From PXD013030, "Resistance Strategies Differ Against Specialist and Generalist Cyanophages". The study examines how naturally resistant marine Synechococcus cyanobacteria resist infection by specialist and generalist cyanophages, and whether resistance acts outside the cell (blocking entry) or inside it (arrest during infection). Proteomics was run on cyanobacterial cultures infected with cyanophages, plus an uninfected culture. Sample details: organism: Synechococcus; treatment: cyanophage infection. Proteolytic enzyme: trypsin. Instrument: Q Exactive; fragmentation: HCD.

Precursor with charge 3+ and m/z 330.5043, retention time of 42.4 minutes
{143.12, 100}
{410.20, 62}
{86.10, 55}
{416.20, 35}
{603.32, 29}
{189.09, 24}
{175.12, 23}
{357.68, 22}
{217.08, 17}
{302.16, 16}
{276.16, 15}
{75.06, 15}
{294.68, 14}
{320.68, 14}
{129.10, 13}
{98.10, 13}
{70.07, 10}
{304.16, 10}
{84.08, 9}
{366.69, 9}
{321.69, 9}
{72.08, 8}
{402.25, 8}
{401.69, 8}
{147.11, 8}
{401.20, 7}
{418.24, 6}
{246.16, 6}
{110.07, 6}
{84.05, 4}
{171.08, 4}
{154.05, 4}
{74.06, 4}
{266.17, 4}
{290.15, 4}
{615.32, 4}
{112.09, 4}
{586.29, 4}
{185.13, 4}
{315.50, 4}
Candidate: unidentified
Precursor neutral mass: 988.491 Da